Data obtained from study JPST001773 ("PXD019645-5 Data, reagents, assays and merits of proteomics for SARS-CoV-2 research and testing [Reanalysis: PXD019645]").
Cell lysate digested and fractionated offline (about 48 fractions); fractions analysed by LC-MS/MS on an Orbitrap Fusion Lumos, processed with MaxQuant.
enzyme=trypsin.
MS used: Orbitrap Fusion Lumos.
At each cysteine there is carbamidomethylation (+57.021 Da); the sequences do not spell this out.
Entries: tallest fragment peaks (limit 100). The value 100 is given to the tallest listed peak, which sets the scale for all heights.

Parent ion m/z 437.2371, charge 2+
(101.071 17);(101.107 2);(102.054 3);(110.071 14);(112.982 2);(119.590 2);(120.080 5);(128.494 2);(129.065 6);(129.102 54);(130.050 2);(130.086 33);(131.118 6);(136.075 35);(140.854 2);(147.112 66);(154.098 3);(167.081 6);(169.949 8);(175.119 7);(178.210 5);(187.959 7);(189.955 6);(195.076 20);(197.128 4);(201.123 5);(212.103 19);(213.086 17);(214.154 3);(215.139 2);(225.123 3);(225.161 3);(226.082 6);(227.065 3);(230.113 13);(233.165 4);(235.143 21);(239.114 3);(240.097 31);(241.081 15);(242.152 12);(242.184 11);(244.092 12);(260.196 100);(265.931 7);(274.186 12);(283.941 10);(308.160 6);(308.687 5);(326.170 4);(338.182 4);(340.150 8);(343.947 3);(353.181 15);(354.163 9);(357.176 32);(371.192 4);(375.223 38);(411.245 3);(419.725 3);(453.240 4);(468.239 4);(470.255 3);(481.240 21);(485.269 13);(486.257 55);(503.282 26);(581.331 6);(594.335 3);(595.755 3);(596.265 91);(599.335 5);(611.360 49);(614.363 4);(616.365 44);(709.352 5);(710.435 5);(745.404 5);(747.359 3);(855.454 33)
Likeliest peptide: QELQDLK
Conf.: 50%
Could also be: QEIQDLK [50%]
These differ only by I and L, which have the same mass.
Interpreted peaks, assuming the first: y2 (260.20), b5-H2O (596.27), y1 (147.11), y4-NH3 (486.26), y1-H2O (129.10), y5 (616.37), y3 (375.22), y1-NH3 (130.09), internal LQD (357.18), b2-H2O (240.10), y4 (503.28), b4-H2O (481.24), a1 (101.07), b3-H2O (353.18), b2-NH3 (241.08), y4-H2O (485.27), a2 (230.11), internal QD (244.09), internal LQ (242.15), y2-H2O (242.18), b3-NH3 (354.16), y5^2 (308.69), b6-H2O (709.35), y6 (745.40), y5-NH3 (599.34), b3 (371.19), imm(E) (102.05), internal LQ-CO (214.15), imm(K) (101.11)